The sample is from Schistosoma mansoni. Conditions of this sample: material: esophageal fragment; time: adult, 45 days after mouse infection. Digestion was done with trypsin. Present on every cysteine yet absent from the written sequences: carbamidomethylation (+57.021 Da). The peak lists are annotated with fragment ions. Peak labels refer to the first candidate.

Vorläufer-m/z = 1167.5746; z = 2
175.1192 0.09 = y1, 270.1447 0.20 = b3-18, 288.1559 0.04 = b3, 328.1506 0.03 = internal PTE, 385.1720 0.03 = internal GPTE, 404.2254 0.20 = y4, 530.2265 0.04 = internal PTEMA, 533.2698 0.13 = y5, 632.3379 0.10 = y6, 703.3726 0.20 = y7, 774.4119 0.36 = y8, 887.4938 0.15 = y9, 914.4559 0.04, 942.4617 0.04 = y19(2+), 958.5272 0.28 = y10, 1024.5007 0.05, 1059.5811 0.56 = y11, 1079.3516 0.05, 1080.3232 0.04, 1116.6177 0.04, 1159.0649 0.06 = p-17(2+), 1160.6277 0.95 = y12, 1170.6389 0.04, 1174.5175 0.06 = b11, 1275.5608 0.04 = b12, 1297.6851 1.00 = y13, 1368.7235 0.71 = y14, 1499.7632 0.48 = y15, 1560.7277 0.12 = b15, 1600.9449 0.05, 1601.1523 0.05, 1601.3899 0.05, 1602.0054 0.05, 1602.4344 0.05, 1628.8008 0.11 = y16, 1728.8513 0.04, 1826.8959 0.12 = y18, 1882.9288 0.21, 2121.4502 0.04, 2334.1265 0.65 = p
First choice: SSLYGPTEMAHTTAIAAVEAASR
How sure: 0.99
Lower-ranked matches: nothing close
Chemical formula: C99H160N28O35S | Calculated mass: 2333.1322 Da | Precursor error: +1.1 ppm | Explained intensity: 89% | Cleavages seen: 17 of 22 | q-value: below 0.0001 | Protein: Pyruvate kinase (A0A3Q0KH21) | Protein positions: 412-434 | Measured neutral mass: 2333.135 Da | Residues the ladder does not order: S1-L3, P6-T7, A20-S22